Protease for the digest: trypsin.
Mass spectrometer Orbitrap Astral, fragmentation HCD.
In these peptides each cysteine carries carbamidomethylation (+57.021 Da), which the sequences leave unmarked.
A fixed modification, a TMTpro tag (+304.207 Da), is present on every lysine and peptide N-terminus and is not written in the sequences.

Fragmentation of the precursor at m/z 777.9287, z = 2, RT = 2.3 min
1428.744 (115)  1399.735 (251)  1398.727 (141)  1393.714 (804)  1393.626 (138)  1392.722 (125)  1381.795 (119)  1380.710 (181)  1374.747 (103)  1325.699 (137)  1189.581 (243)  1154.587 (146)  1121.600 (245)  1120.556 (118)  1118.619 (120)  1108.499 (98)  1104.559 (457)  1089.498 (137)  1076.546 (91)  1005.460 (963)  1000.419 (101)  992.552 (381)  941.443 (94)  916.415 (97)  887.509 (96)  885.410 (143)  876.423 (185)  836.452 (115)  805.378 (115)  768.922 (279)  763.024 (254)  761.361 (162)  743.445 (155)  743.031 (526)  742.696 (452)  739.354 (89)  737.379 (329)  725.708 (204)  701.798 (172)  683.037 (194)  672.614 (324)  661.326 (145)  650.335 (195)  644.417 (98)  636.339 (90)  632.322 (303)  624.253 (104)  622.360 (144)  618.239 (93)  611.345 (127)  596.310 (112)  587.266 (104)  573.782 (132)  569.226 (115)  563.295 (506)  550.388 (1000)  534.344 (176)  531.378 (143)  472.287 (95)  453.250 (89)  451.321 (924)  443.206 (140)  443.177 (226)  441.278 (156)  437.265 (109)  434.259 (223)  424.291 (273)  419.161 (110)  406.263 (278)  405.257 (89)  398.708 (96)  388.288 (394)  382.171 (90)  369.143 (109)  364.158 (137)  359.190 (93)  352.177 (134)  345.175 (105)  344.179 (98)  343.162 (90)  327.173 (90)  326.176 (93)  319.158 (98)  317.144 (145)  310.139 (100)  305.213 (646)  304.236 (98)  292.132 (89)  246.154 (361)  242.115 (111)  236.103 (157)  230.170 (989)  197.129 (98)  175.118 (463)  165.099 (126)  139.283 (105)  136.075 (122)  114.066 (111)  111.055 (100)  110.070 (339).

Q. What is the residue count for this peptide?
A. 8 residues in total.

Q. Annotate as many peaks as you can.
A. 305.213 cleaved tag, 406.263 a(1), 434.259 b(1), 443.177 internal ESEP, 451.321 y(1), 550.388 y(2), 563.295 b(2), 632.322 b(3)-H2O, 650.335 b(3), 761.361 b(4)-H2O, 768.922 prec-H2O(2+), 876.423 b(5), 887.509 y(5)-H2O, 992.552 y(6), 1005.460 b(6), 1076.546 a(7), 1104.559 b(7), 1121.600 y(7)

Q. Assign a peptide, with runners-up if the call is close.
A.
1) EESEPEVK - firm

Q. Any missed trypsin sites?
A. There are none.

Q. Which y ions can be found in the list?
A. y1, y2, y6 and y7.